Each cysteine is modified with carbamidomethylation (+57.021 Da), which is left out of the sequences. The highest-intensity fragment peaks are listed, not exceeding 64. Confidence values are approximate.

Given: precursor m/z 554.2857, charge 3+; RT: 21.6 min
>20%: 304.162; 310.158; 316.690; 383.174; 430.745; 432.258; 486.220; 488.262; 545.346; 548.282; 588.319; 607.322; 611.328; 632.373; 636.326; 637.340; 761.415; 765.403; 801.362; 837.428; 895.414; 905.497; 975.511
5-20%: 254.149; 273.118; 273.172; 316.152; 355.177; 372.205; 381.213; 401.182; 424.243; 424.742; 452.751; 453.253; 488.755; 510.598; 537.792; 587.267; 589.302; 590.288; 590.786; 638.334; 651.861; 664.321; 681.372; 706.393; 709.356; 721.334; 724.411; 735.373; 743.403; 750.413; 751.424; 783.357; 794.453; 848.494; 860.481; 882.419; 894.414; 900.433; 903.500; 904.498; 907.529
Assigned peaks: 304.162 -> y2 +ER; 432.258 -> y3 +K; 545.346 -> y4 +L; 273.172 -> y4^2; 632.373 -> y5 +S; 316.690 -> y5^2; 761.415 -> y6 +E; 381.213 -> y6^2; 860.481 -> y7 +V; 430.745 -> y7^2; 975.511 -> y8 +D; 488.262 -> y8^2; 537.792 -> y9^2 +V; 588.319 -> y10^2 +T; 765.403 -> y11^2 +K[Biotin]; 486.220 -> b2 +MK[Biotin]; 587.267 -> b3 +T; 801.362 -> b5 +VD; 401.182 -> b5^2; 900.433 -> b6 +V; 743.403 -> y6-18; 372.205 -> y6-18^2; 783.357 -> b5-18; 882.419 -> b6-18; 548.282 -> prec-18^3; 316.152 -> int TVD
Peptide call: MK[Biotin]TVDVESLKER
P(correct): 90%
Modified residues: biotinylation on K2 | Matched intensity: 54% | Bonds covered: 10 of 11 | Species: Myxococcus xanthus | Neutral mass: 1659.835 Da

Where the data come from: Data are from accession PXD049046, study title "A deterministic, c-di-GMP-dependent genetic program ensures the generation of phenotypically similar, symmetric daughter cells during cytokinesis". Organism: Myxococcus xanthus. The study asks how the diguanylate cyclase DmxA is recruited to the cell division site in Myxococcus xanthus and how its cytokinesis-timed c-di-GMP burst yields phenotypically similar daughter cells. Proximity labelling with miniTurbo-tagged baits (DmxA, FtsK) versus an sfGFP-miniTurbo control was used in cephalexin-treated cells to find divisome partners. Recorded for this sample: material: cells; treatment: biotin 100 µM and cephalexin 35 µg/ml; time: 4 h; medium: 1% CTT liquid medium; extract: streptavidin enrichment of biotinylated proteins, on-bead tryptic digest. The digestion used trypsin. Fragmentation by HCD; spectra measured on Orbitrap Exploris 480.